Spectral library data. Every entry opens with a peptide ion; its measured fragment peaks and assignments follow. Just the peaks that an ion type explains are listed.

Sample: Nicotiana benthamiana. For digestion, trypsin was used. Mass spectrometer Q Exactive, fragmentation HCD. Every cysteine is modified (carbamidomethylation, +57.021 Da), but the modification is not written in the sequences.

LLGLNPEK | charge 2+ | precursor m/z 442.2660
171.112 45 internal LG
199.107 27 internal PE-CO
199.180 825 a2
227.102 90 internal PE
227.175 220 b2
258.144 33 y2-H2O
284.197 55 b3
285.155 60 internal GLN
355.196 37 y3-H2O
373.207 575 y3
469.239 30 y4-H2O
470.224 60 y4-NH3
487.244 146 y4
657.350 999 y6
770.438 350 y7
Certainty: 0.99

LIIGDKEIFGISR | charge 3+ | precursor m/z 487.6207
158.092 30 y1-NH3
171.112 50 internal IG
175.119 120 y1
199.180 999 a2
227.175 324 b2
244.128 87 internal DK
245.126 38 y2-NH3
262.150 117 y2
286.141 39 internal IGD
301.152 54 internal GDK
375.235 52 y3
414.236 66 internal IGDK
430.191 95 internal GDKE
432.255 457 y4
475.277 140 y8 2+
532.791 67 y9 2+
552.298 43 y10-H2O 2+
561.301 319 y10 2+
579.324 643 y5
608.833 52 y11-H2O 2+
617.842 616 y11 2+
674.385 55 y12 2+
674.883 56 y12 2+ M+1
692.407 452 y6
751.433 25 b7-H2O
769.446 93 b7
803.438 84 y7-H2O
821.450 528 y7
882.530 29 b8
949.547 73 y8
1064.579 36 y9
1121.591 116 y10
Certainty: 0.99

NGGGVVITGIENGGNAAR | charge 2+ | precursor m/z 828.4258
172.072 66 b2
175.119 101 y1
214.118 48 internal GGV
229.092 126 b3
246.157 49 y2
269.088 66 b4-NH3
271.139 75 internal GGGV
286.114 443 b4
313.188 40 internal GGVV
357.186 194 a5
367.171 59 b5-H2O
368.155 289 b5-NH3
385.182 330 b5
456.255 63 a6
467.224 215 b6-NH3
484.252 124 b6
545.279 139 y6
580.310 52 b7-NH3
597.329 44 b7
659.322 174 y7
788.361 197 y8
901.447 137 y9
958.466 603 y10
1059.514 999 y11
1172.599 887 y12
1271.667 759 y13
1427.754 55 y15
Certainty: 0.99

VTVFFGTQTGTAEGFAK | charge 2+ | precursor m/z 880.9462
173.128 126 a2
183.113 250 b2-H2O
201.123 258 b2
218.150 108 y2
219.149 132 internal VF-CO
247.143 131 internal VF
267.149 160 internal FF-CO
282.180 717 b3-H2O
295.143 112 internal FF
300.190 132 b3
348.190 169 y3-NH3
352.164 45 internal FFG
419.266 142 a4
422.239 214 y4
429.246 47 b4-H2O
447.257 123 b4
495.256 64 internal TVFF
551.281 133 y5
575.278 55 y12-H2O 2+
576.317 45 b5-H2O
622.318 129 y6
722.347 53 y14-H2O 2+
723.362 118 y7
780.386 325 y8
863.426 107 b8-NH3
991.486 57 y10-H2O
992.466 134 y10-NH3
1009.496 179 y10
1110.541 225 y11
1149.543 182 y12-H2O
1167.559 999 y12
1296.623 92 y13-H2O
1297.620 105 y13-H2O M+1
1314.627 605 y13
1443.694 65 y14-H2O
1461.699 298 y14
1560.759 63 y15
Certainty: 0.99

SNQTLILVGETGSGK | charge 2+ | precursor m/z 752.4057
159.076 100 internal TG
187.071 413 internal GE
187.107 124 y2-NH3
202.082 131 b2
204.134 193 y2
215.138 70 internal TL
313.114 80 b3-NH3
330.140 139 b3
348.189 120 y4
413.178 242 b4-H2O
414.159 103 b4-NH3
431.187 171 b4
449.235 203 y5
526.261 232 b5-H2O
544.274 128 b5
578.276 99 y6
635.299 828 y7
639.346 85 b6-H2O
642.860 75 y13-H2O 2+
657.353 73 b6
734.366 551 y8
847.451 999 y9
960.535 771 y10
1073.619 316 y11
1174.665 320 y12
Certainty: 0.99